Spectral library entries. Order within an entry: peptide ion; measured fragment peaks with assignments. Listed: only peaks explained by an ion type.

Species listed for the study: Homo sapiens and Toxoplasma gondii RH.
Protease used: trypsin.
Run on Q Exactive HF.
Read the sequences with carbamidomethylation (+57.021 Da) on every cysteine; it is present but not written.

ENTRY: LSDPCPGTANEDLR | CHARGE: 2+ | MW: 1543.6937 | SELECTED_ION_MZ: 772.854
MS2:
288.204  0.047 y2
646.316  0.041 y5
717.352  0.055 y6
763.852  0.060 precursor-H2O++
875.423  0.087 y8
954.466  0.074 y9-H2O
972.477  1.000 y9
1132.509  0.103 y10
1229.564  0.236 y11
Reliability: 0.99

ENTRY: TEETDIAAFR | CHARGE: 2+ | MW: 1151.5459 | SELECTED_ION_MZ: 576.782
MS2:
175.119  0.058 y1
203.103  0.111 a2
231.098  0.071 b2
393.227  0.049 y3
464.263  0.176 y4
692.374  0.263 y6
793.420  0.457 y7
904.456  0.218 y8-H2O
922.463  1.000 y8
1033.488  0.047 y9-H2O
1051.508  0.051 y9
Reliability: 0.99

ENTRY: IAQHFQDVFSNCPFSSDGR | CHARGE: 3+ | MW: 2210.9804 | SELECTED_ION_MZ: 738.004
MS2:
521.233  0.128 y5
668.300  0.211 y6
765.355  1.000 y7
840.406  0.483 b7
939.470  0.440 b8
1039.430  0.089 y9
1086.538  0.110 b9
1126.463  0.119 y10
Reliability: 0.99

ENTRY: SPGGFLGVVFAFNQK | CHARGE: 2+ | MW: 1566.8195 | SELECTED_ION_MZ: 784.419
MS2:
120.081  0.179 imm. F
129.103  0.049 y1-H2O
212.103  0.050 PGG internal
258.146  0.067 y2-NH3
299.138  0.083 b4
359.172  0.057 PGGF internal
372.187  0.067 y3-NH3
389.214  0.163 y3
418.207  0.139 a5
428.194  0.063 b5-H2O
446.206  0.082 b5
519.252  0.062 y4-NH3
529.278  0.071 PGGFLG internal
531.292  0.080 a6
536.283  0.173 y4
541.275  0.053 b6-H2O
559.291  0.067 b6
607.319  0.351 y5
616.308  0.077 b7
687.385  0.088 a8
715.372  0.113 b8
754.388  0.529 y6
853.456  0.503 y7
1009.553  1.000 y9
1122.632  0.416 y10
Reliability: 0.99